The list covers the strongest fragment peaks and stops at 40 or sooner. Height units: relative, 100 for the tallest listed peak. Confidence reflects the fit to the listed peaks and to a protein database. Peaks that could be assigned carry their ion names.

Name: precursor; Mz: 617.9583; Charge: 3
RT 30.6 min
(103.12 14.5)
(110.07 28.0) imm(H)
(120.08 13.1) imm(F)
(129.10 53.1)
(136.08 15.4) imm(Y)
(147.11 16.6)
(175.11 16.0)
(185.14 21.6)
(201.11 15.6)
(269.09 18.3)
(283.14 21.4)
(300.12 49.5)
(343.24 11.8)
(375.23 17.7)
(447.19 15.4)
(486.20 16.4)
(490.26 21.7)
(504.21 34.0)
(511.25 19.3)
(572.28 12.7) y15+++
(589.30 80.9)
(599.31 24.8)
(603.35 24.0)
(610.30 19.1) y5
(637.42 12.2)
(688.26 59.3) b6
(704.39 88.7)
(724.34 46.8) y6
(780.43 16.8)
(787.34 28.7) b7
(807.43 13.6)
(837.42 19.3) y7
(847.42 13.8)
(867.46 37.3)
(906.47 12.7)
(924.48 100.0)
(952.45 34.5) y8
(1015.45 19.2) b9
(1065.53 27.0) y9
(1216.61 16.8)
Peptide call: HYSDNAVLDINSSNFR - 90%
Chemical formula: C79H118N24O28 | Monoisotopic mass: 1850.8547 Da | Precursor error: -0.9 ppm | Explained intensity: 29% | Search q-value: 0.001 | Specificity: one end was not made by the enzyme

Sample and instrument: Digestion of the proteins employed trypsin.